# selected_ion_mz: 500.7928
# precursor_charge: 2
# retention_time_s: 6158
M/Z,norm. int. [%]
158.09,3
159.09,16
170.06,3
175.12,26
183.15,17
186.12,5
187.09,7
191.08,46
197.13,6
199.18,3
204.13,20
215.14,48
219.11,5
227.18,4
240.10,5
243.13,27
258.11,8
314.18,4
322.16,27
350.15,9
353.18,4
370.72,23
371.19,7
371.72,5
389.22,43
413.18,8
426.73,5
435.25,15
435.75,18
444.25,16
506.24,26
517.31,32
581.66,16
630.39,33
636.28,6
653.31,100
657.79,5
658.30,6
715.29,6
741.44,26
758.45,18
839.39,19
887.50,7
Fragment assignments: 175.12 = y_1, 389.22 = y_3, 517.31 = y_4, 630.39 = y_5, 758.45 = y_6, 887.50 = y_7, 444.25 = y_7 2+, 243.13 = b_2, 158.09 = y_1-NH3, 370.72 = y_6-H2O 2+, 435.25 = y_7-H2O 2+, 353.18 = b_3-H2O, 215.14 = a_2, 240.10 = int(EQ-H2O), 258.11 = int(EQ)
Potential peptides:
* LEQLKDVR (30%)
* ELQLQTLR (25%)
* LELQKDVR (15%)
Neutral mass: 999.571 Da

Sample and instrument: Taxonomy: Mus musculus. Digest: trypsin. The measurements were made on Q Exactive.